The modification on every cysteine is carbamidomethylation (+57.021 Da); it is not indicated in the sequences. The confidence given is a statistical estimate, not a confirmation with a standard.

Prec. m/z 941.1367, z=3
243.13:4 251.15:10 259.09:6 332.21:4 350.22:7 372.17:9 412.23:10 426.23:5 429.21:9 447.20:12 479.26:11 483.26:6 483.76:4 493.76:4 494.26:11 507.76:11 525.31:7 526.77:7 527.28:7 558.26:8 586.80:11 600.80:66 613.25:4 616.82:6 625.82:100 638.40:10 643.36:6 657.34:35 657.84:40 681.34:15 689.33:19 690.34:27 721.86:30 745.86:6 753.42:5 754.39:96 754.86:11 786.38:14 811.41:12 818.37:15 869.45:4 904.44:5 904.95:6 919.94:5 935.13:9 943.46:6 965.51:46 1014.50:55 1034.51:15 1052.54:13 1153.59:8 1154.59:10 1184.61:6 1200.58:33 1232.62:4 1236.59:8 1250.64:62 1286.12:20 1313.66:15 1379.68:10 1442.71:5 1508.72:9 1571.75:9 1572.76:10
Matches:
1. HLVEFQPYWIEEPTSPDDILGHAK (prob. 99%)
Chemical formula: C131H189N31O39; Monoisotopic mass: 2820.3759 Da; Explained intensity: 95%; Observed mass: 2820.388 Da; Residues the ladder does not order: H1-L2, F5-Q6, P16-D17, G21-K24
Peak identities:
412.23: y4+
525.31: y5+
638.40: y6+
753.42: y7+
965.51: y9+
483.26: y9++
1052.54: y10+
526.77: y10++
1153.59: y11+
1250.64: y12+
625.82: y12++
1379.68: y13+
690.34: y13++
1508.72: y14+
754.86: y14++
811.41: y15++
904.44: y16++
1034.51: y18++
1236.59: y21++
1286.12: y22++
251.15: b2+
350.22: b3+
479.26: b4+
754.39: b6+
426.23: b7++
1014.50: b8+
507.76: b8++
1200.58: b9+
600.80: b9++
1313.66: b10+
657.34: b10++
1442.71: b11+
721.86: b11++
1571.75: b12+
786.38: b12++
1232.62: y12-H2O+
616.82: y12-H2O++
681.34: y13-H2O++
745.86: y14-H2O++
332.21: b3-H2O+
919.94: b15-H2O++
935.13: prec-H2O+++
243.13: internal IE
259.09: internal EE
372.17: internal IEE
429.21: internal WIE
447.20: internal PYW
558.26: internal WIEE
689.33: internal PYWIE
818.37: internal PYWIEE
527.28: y10++ isotope
657.84: b10++ isotope
904.95: y16++ isotope
1154.59: y11+ isotope
1572.76: b12+ isotope

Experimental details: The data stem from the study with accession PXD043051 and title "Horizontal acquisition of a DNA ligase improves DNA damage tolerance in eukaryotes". Source organism: Adineta vaga. Experimental condition: material: whole animal soluble protein extract. The proteins underwent trypsin digestion. What were the spectra measured on? timsTOF Pro.